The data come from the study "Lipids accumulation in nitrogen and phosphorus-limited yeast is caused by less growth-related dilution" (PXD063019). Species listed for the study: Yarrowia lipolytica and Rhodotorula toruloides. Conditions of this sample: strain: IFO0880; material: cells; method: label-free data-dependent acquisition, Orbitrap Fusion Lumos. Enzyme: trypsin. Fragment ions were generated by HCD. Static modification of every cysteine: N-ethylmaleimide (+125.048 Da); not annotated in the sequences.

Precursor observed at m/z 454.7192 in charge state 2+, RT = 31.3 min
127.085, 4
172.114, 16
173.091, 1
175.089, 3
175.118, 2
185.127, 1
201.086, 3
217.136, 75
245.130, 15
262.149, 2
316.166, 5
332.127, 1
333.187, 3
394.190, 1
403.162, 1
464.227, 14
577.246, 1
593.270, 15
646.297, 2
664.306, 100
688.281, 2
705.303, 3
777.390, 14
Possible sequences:
1. MIAEMASR [99%]
Mods: none
Chemical formula: C36H65N11O12S2
Monoisotopic mass: 907.4256 Da
Mass error: -1.9 ppm
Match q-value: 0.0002
Order not shown by the fragments: none
Fragment assignments:
127.085, 4 n/a
172.114, 16 n/a
173.091, 1 int AE-CO
175.089, 3 n/a
175.118, 2 y1
185.127, 1 int IA
201.086, 3 int AE
217.136, 75 a2
245.130, 15 b2
262.149, 2 y2
316.166, 5 b3
332.127, 1 int AEM
333.187, 3 y3
394.190, 1 n/a
403.162, 1 int AEMA
464.227, 14 y4
577.246, 1 n/a
593.270, 15 y5
646.297, 2 y6-H2O
664.306, 100 y6
688.281, 2 n/a
705.303, 3 n/a
777.390, 14 y7